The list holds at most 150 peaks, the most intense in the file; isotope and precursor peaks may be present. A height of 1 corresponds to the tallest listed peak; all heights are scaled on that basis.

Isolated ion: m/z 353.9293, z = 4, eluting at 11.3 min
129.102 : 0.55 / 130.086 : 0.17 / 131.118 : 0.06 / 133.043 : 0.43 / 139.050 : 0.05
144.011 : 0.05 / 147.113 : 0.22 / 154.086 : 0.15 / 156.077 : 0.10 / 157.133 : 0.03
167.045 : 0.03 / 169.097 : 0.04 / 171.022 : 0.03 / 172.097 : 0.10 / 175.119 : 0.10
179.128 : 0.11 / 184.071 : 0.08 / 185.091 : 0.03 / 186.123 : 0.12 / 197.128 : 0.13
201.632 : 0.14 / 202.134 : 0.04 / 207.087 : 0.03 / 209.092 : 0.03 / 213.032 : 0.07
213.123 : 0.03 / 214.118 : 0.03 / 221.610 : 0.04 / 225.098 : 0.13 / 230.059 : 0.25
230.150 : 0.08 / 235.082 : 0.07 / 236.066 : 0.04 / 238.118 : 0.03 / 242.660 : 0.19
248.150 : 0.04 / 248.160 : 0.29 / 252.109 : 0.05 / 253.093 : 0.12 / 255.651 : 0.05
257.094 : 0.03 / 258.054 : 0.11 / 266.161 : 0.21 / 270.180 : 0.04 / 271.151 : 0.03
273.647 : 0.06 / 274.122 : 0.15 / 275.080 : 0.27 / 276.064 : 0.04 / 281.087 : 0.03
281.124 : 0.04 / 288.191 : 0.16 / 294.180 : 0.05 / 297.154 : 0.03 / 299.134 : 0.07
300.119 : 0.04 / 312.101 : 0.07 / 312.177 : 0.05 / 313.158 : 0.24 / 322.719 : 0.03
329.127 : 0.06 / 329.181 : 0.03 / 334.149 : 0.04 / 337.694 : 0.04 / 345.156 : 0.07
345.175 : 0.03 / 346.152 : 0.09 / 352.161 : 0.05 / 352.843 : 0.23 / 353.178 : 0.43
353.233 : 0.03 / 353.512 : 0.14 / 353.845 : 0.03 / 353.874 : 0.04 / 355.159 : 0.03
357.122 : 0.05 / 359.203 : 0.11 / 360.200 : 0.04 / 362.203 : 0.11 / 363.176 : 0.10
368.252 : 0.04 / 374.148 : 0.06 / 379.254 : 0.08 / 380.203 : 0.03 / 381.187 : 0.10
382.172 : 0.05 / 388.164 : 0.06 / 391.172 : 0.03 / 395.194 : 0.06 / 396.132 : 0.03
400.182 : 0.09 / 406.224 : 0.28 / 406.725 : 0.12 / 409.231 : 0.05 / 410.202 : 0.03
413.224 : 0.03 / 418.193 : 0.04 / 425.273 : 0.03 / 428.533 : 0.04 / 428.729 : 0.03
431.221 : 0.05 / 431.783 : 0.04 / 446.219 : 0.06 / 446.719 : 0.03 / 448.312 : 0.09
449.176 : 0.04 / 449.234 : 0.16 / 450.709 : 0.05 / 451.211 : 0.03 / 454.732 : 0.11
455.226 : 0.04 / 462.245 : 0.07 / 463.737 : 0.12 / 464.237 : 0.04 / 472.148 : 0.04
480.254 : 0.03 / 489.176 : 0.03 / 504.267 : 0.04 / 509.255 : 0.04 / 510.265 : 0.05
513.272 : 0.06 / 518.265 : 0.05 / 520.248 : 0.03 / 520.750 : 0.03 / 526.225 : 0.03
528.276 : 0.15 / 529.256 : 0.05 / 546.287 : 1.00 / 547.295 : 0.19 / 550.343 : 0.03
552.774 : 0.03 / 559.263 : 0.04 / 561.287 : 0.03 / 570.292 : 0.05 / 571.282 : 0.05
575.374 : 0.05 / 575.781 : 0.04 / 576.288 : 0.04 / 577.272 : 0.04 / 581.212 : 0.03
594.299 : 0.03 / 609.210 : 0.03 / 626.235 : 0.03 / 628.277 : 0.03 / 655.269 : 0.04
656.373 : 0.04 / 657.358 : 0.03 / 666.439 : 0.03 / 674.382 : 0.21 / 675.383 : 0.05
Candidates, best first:
#1 IC(cam)NVN(deam)HKPSNTK [almost certain, 99%]
PTMs: carbamidomethylation on C2 and deamidation on N5
Formula: C58H97N19O20S
Theoretical neutral mass: 1411.6878 Da
Error: +0.2 ppm
Explained intensity: 43%
Residues whose order the peaks leave open: I1-C2
Interpreted peaks: y1-H2O 129.102 | y1-NH3 130.086 | imm. C(cam) 133.043 | y1 147.113 | y2-H2O 230.150 | y2 248.160 | y7+++ 271.151 | y5++ 273.647 | b2 274.122 | int PSN-H2O 281.124 | int PSN 299.134 | y6-NH3++ 329.181 | y6++ 337.694 | y3-NH3 345.175 | int VN(deam)H 352.161 | y3 362.203 | int C(cam)NV 374.148 | int N(deam)HK 381.187 | b3 388.164 | int PSNT 400.182 | y7++ 406.224 | y7++ 13C 406.725 | y4-H2O 431.221 | y4 449.234 | y8-H2O++ 454.732 | y8-NH3++ 455.226 | y8++ 463.737 | y8++ 13C 464.237 | int VN(deam)HK 480.254 | int C(cam)NVN(deam) 489.176 | y9-H2O++ 504.267 | y9++ 513.272 | y5-H2O 528.276 | y5-NH3 529.256 | y5 546.287 | y5 13C 547.295 | y10-H2O++ 561.287 | y10++ 570.292 | y6-H2O 656.373 | y6-NH3 657.358 | y6 674.382 | y6 13C 675.383

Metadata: Source species: Homo sapiens. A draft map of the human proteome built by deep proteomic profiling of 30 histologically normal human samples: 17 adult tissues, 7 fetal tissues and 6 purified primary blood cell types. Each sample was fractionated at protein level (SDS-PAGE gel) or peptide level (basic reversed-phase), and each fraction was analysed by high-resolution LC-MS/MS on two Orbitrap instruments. Sample details: clinical group: histologically normal; time: fetal; material: gut; extract: basic reversed-phase peptide fractionation; method: basic reversed-phase fractionation, LTQ Orbitrap Elite; fraction: 20. Fragmentation technique: HCD.